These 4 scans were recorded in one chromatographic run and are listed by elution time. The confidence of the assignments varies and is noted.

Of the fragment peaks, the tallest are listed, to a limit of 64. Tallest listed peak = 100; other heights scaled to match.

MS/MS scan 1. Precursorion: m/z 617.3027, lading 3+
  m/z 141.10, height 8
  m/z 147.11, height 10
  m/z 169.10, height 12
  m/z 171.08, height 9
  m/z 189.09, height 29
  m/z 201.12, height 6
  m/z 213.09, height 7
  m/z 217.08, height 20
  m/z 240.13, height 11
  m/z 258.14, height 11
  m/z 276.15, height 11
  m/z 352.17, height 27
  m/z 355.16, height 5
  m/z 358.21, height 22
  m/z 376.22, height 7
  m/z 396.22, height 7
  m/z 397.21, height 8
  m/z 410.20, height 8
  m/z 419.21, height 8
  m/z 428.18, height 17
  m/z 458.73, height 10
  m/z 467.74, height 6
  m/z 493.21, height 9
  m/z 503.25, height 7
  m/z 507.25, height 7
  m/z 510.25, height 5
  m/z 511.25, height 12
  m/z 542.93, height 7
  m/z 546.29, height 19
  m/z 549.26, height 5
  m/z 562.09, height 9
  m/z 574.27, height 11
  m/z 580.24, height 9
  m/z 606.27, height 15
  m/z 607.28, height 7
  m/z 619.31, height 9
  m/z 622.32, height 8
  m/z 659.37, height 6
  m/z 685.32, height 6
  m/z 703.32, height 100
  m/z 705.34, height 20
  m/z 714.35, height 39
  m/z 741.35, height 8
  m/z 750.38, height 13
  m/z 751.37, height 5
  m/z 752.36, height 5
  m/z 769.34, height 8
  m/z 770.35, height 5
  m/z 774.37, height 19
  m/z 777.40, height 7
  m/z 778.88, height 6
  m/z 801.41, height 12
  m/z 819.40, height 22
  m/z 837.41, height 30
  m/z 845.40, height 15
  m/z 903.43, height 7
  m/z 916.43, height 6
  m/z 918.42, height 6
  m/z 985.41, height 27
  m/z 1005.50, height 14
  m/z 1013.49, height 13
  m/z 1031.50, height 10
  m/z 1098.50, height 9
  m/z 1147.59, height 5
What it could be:
#1 APVQ[+0.9840]PQQSPAAAPGGTDEK, probability 55%
#2 APVQPQ[+0.9840]QSPAAAPGGTDEK, probability 35%
The peaks do not settle the modification site.
Matched peaks for the leading candidate:
141.10: a2
147.11: y1
169.10: b2
189.09: int(TD-CO)
217.08: int(TD)
240.13: int(PAA)
258.14: y2-H2O
276.15: y2
352.17: y7²⁺
355.16: int(Q[+0.9840]PQ)
397.21: b4
428.18: int(PGGTD)
458.73: y10²⁺
507.25: y11²⁺
549.26: y5
606.27: y6
622.32: b6
685.32: y7-H2O
703.32: y7
750.38: b7
774.37: y8
819.40: b8-H2O
837.41: b8
845.40: y9
916.43: y10
1005.50: b10
1013.49: y11
1147.59: b12

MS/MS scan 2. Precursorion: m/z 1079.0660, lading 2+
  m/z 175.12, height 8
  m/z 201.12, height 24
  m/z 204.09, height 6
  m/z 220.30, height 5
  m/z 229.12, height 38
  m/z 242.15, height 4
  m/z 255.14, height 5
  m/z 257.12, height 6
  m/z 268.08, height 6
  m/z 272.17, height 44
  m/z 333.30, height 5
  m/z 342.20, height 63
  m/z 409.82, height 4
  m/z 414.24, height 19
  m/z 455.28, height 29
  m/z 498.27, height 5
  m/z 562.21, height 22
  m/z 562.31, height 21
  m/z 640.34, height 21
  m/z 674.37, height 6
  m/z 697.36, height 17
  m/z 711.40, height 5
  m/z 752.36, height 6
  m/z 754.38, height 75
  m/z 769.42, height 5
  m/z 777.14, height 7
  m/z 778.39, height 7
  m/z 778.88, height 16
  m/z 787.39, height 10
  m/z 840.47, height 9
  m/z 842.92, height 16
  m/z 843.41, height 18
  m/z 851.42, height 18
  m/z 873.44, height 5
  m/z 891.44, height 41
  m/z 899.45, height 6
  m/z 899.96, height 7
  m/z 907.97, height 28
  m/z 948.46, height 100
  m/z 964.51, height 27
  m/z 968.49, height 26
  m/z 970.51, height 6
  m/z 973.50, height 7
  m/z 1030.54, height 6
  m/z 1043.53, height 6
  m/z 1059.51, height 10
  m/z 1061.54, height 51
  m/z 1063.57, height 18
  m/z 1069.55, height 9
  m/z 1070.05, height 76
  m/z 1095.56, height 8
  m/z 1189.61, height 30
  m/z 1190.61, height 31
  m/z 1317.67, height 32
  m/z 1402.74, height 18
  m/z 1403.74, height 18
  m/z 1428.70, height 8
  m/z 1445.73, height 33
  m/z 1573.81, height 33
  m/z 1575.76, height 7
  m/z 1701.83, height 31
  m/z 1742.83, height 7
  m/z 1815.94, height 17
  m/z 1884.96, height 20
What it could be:
#1 DILLQQQQQLGHGGPEAAPR with an M+1 precursor, probability 90%
Mods: none; Elemental formula: C92H150N30O30; Explained intensity: 79%; Bond coverage: 16 of 19
Matched peaks:
175.12: y1
201.12: a2
229.12: b2
242.15: int(LQ)
255.14: y2-NH3
257.12: int(QQ)
272.17: y2
342.20: b3
414.24: y4
455.28: b4
640.34: y6
697.36: y7
711.40: b6
754.38: y8
778.39: y15-H2O²⁺
778.88: y15-NH3²⁺
787.39: y15²⁺
842.92: y16-NH3²⁺
851.42: y16²⁺
873.44: y9-H2O
891.44: y9
899.45: y17-NH3²⁺
907.97: y17²⁺
948.46: y10
964.51: y18²⁺
1043.53: y11-H2O
1061.54: y11
1069.55: precursor-H2O²⁺
1070.05: precursor-NH3²⁺
1095.56: b9
1189.61: y12
1190.61: y12 M+1
1317.67: y13
1402.74: b12
1403.74: b12 M+1
1428.70: y14-NH3
1445.73: y14
1701.83: y16
1884.96: b18

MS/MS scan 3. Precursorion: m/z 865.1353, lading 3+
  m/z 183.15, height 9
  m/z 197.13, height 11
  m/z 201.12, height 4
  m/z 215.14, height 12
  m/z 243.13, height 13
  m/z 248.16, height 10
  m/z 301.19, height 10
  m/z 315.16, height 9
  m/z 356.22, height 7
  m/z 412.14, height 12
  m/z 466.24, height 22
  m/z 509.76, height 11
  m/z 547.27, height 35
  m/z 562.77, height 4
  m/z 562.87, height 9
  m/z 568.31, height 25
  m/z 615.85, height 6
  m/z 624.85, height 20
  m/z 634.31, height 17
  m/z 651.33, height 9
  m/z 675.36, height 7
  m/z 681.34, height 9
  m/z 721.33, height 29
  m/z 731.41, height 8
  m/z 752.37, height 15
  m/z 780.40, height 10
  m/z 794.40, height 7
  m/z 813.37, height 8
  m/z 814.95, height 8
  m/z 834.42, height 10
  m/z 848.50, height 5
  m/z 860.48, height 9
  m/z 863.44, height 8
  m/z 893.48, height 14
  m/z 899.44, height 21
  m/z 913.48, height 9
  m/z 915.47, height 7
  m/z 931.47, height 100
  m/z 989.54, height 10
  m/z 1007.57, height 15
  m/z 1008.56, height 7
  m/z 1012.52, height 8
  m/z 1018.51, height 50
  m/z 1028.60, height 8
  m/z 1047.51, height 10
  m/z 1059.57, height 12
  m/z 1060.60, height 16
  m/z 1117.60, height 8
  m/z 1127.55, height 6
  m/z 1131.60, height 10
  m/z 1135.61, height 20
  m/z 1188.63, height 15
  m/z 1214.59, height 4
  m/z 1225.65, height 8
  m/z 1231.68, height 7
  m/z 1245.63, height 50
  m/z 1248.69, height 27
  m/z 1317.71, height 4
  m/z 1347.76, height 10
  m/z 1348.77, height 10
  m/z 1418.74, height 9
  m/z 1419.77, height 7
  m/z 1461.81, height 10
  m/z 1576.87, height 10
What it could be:
#1 ELLVSQHTVQLVGGLSPLSSPSDTK with an M+1 precursor, probability 90%
Mods: none; Elemental formula: C113H190N30O39; Explained intensity: 63%; Bond coverage: 14 of 24
Matched peaks:
201.12: int(TV)
215.14: a2
243.13: b2
248.16: y2
315.16: int(VSQ)
356.22: b3
466.24: y9²⁺
509.76: y10²⁺
547.27: y5
568.31: b10²⁺
615.85: b11-H2O²⁺
624.85: b11²⁺
634.31: y6
721.33: y7
731.41: b14²⁺
834.42: y8
893.48: y18²⁺
931.47: y9
989.54: b9-H2O
1018.51: y10
1117.60: b10-H2O
1131.60: y11
1135.61: b10
1231.68: b11-NH3
1245.63: y13
1248.69: b11
1347.76: b12
1348.77: b12 M+1
1461.81: b14

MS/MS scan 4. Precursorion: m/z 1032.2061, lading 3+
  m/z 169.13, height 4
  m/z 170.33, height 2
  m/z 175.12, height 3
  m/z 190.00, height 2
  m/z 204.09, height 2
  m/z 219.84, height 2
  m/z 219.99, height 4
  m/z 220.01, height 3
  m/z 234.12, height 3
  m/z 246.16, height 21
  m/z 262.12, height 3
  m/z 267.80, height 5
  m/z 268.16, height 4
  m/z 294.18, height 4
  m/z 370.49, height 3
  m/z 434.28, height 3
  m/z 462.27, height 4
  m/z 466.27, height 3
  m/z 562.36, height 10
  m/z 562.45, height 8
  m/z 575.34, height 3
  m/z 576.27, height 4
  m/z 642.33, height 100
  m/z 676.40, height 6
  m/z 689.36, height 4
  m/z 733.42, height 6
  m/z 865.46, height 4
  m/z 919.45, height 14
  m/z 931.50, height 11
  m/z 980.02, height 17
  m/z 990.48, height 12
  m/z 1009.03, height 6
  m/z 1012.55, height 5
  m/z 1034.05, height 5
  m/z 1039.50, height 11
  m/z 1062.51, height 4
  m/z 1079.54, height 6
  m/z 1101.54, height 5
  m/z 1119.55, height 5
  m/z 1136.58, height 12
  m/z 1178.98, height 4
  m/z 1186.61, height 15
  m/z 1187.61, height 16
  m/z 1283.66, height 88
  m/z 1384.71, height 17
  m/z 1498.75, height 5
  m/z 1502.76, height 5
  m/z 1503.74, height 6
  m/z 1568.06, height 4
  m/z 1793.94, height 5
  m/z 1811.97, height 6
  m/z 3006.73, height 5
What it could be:
#1 NFSGTASTSLLGPPPGLLTPPVATELSQN[+0.9840]AR, probability 80%
#2 NFSGTASTSLLGPPPGLLTPPVATELSQ[+0.9840]NAR, probability 10%
The peaks do not settle the modification site.
Matched peaks for the leading candidate:
175.12: y1
234.12: a2
246.16: y2
262.12: b2
268.16: int(LGP)
294.18: int(PPV)
462.27: int(PPPGL)
466.27: int(PPVAT)
576.27: y5
642.33: y12²⁺
689.36: y6
919.45: y8
931.50: y18²⁺
980.02: y19²⁺
990.48: y9
1062.51: b11-NH3
1079.54: b11
1186.61: y11
1187.61: y11 M+1
1283.66: y12
1384.71: y13
1793.94: b19-H2O
1811.97: b19

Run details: Taxon: Homo sapiens. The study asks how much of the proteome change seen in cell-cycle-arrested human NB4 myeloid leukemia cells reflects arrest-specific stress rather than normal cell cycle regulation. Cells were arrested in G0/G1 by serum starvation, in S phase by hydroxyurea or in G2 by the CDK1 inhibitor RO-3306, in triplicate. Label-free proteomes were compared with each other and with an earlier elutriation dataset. The sample: strain: NB4; material: cells; medium: RPMI-1640; method: label-free nanoLC-MS/MS, Q Exactive, Top10 HCD. The proteins underwent trypsin digestion. Fragmentation | HCD.